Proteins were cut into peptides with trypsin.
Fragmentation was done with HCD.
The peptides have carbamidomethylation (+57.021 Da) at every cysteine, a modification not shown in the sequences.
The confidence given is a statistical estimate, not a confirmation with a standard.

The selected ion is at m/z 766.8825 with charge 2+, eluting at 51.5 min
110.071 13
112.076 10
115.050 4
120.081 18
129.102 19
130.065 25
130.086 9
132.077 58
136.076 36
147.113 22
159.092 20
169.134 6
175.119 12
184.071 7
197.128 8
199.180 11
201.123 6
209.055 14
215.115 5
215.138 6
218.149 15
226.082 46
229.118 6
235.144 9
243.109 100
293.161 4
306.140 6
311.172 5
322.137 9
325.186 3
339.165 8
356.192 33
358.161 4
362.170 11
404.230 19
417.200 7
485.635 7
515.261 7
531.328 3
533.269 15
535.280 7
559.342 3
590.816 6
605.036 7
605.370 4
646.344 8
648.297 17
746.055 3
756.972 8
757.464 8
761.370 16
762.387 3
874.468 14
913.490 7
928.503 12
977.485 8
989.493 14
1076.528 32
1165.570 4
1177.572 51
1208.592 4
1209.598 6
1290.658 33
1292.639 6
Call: NQLTSDLLDAWEK
Confidence: confident
Modified residues: none
Calculated mass: 1531.7518 Da
Mass error: -0.9 ppm
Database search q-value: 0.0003
Measured neutral mass: 1531.750 Da
Fragment assignments: y1 (147.113), y4 (533.269), y5 (648.297), y7 (874.468), y8 (989.493), y9 (1076.528), y10 (1177.572), y11 (1290.658), b2 (243.109), b3 (356.192), y1-18 (129.102), y1-17 (130.086), y4-18 (515.261), b2-17 (226.082), b3-17 (339.165), a2 (215.115), internal LT-18 (197.128), internal DL-28 (201.123), internal LT (215.138), internal DL (229.118), internal LTSD (417.200), imm. W (159.092)